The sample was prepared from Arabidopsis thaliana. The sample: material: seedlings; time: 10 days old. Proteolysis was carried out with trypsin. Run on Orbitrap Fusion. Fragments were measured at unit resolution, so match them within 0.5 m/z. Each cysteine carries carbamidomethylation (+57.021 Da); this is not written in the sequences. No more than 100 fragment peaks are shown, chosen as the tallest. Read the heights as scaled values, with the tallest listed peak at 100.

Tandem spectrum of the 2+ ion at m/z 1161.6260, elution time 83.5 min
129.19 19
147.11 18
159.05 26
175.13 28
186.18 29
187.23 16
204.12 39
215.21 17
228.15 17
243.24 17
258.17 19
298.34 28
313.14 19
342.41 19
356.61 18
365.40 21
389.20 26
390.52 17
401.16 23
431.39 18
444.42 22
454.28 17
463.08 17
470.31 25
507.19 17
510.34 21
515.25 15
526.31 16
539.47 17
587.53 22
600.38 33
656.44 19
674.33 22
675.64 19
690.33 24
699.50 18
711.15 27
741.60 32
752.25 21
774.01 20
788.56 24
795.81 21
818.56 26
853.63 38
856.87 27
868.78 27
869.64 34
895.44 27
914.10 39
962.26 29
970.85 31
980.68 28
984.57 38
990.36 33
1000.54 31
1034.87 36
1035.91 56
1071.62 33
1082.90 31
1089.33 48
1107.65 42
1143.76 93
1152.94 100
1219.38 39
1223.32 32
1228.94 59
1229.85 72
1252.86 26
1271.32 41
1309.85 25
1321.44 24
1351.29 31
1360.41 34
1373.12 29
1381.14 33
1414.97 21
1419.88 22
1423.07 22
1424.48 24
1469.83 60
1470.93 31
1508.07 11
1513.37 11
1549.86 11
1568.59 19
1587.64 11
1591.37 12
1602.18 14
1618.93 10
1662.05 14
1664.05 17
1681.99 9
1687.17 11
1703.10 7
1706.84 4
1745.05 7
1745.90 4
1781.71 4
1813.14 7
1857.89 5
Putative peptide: LPSIVNNDPTSLAVLNAATHFK (prob. 99%)
PTMs: none
Molecular formula: C104H168N28O32
Monoisotopic mass: 2321.2379 Da
Mass error: -0.2 ppm
Cleavages seen: 9 of 21
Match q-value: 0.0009
Assigned peaks:
ion	m/z
y1-18	129.19
y1	147.11
b3	298.34
y3	431.39
b5	510.34
y4-17	515.25
y6-18	656.44
y6	674.33
y7	788.56
b8	853.63
y9	1000.54
y10	1071.62
p-18^2	1152.94
y14	1469.83
y14 13C	1470.93
b17-17	1703.10
y17	1813.14